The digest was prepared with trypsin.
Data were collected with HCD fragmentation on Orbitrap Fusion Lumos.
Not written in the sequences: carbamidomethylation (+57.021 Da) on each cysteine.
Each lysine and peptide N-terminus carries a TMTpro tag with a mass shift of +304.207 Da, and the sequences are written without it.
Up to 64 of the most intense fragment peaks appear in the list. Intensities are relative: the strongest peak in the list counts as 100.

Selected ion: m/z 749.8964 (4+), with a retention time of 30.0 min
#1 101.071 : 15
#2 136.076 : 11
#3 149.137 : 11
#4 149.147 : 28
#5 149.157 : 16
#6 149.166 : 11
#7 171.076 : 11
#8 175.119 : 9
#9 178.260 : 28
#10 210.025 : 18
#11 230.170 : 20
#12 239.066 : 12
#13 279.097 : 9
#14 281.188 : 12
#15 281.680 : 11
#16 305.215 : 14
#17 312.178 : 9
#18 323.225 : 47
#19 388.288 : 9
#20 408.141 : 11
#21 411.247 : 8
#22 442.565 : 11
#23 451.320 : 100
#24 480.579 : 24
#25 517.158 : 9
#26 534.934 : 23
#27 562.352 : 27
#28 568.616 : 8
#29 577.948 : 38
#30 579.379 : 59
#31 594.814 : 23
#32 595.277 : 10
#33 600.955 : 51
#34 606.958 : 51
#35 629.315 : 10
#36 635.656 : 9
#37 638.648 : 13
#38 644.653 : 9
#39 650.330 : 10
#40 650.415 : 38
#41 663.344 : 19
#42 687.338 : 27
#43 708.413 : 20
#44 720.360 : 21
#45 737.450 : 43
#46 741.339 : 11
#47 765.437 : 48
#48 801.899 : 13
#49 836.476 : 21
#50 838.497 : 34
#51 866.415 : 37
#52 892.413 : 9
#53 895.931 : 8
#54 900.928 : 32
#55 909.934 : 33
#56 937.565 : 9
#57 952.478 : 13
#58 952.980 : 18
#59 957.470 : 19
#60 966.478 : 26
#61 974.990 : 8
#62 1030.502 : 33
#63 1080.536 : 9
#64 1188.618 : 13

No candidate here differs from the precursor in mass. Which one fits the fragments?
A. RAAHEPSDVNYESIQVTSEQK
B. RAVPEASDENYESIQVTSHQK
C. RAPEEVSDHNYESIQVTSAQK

Final answer: C, RAPEEVSDHNYESIQVTSAQK.

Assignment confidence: 0.99
Peak annotations: y1 (451.320), y2 (579.379), b13+++ (606.958), y4 (737.450), b12+++ (577.948), y3 (650.415), b12++ (866.415), y5 (838.497), b13++ (909.934), b15++ (1030.502), b13-H2O++ (900.928), y2-NH3 (562.352), b15+++ (687.338), b14++ (966.478), b10+++ (480.579), b8++ (594.814), b11+++ (534.934), b10++ (720.360), b9++ (663.344), b14-H2O++ (957.470), imm(Q) (101.071), intact tag (305.215), b8 (1188.618), b11++ (801.899), y2-NH3++ (281.680), b9+++ (442.565), imm(Y) (136.076), b14+++ (644.653), y6 (937.565)